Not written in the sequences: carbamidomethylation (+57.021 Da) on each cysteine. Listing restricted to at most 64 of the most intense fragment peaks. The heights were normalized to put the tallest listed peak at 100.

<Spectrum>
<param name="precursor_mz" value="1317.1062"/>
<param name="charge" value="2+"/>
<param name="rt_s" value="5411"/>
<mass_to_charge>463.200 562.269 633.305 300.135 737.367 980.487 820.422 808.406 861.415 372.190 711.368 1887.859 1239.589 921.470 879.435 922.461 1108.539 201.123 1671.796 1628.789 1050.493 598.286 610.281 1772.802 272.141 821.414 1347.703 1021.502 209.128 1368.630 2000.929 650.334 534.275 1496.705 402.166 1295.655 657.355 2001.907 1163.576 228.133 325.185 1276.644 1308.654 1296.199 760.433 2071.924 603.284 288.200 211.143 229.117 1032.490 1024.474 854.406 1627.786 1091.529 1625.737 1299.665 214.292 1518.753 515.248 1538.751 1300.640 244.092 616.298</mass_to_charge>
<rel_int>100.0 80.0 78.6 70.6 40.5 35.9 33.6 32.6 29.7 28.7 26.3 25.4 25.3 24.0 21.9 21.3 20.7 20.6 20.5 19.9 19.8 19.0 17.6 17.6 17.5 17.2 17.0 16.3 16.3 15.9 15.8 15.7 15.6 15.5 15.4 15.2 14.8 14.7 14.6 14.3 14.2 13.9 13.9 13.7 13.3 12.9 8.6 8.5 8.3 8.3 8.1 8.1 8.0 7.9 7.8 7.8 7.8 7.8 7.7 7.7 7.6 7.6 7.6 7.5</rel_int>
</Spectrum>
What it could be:
1. (+26)-LCYVALDFEQEMQTAASSSSLEK, probability 0.90
Calculated monoisotopic mass: 2632.2037 Da | Matched intensity: 56% | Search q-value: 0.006 | Neutral mass: 2632.198 Da | Order not shown by the fragments: L1-C2, L6-D7, S18-K23
Assigned peaks:
463.200,b3
562.269,b4
633.305,b5
300.135,b2
737.367,y7
980.487,y10
808.406,y8
861.415,b7
372.190,internal QTAA
1239.589,y12
879.435,y9
1108.539,y11
201.123,internal SL
1772.802,y16
272.141,a2
1368.630,y13
2000.929,y18
650.334,y6
534.275,a4
1496.705,y14
2071.924,y19
229.117,internal LD
1091.529,y11-NH3
1625.737,y15

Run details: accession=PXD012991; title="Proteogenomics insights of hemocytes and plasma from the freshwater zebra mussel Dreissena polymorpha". The sample was obtained from Dreissena polymorpha. Protease for the digest: trypsin. Source instrument: Q Exactive.